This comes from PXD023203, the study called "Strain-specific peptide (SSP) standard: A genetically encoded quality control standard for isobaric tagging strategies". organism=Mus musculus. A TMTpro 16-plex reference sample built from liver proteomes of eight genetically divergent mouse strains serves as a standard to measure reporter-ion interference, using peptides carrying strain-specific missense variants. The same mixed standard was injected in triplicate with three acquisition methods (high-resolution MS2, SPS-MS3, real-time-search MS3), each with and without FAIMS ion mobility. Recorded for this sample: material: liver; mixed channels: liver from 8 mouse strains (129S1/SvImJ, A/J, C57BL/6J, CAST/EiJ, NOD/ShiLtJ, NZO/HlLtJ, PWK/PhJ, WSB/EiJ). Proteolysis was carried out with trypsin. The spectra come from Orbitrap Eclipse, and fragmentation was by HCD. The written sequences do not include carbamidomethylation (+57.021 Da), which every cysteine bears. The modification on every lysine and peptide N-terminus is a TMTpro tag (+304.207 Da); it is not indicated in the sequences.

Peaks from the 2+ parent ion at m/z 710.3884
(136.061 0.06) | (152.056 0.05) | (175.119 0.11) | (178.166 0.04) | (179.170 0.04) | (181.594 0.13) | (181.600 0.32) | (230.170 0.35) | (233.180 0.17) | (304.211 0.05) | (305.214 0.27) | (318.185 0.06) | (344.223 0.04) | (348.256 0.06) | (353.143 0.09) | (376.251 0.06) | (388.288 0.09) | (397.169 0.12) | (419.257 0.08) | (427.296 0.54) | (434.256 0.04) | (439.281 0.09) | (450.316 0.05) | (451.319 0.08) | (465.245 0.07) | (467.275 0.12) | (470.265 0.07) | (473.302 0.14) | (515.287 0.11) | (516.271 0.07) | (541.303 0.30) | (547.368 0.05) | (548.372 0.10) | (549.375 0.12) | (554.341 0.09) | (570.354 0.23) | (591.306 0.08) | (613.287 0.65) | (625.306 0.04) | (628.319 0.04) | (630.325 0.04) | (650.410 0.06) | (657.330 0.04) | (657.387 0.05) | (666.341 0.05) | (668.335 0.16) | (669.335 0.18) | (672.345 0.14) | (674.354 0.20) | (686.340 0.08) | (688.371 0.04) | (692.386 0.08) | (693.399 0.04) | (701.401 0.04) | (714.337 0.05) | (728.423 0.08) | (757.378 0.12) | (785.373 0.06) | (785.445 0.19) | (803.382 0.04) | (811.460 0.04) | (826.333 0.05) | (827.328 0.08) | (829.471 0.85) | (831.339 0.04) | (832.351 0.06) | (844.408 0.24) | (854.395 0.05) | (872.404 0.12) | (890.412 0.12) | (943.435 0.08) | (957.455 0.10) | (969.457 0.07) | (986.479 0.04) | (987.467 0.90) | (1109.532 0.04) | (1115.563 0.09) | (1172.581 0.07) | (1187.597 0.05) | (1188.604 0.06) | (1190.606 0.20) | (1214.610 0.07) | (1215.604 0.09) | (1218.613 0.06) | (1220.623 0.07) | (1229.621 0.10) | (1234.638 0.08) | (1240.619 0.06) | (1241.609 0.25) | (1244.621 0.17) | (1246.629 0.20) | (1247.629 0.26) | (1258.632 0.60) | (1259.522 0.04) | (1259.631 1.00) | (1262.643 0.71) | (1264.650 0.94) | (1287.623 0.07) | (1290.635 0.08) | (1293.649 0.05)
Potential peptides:
  NGDTASPK, carrying a sodium ion in place of a proton (+21.982 Da) at an undetermined site (prob. 0.40)
Neutral mass: 1418.762 Da
Assigned peaks:
y1 451.319
y2 548.372
b1 419.257
b3 613.287
b4 714.337
b5 785.373
b6 872.404
b7 969.457
b6-H2O 854.395
a4 686.340
a5 757.378
a6 844.408
whole tag 305.214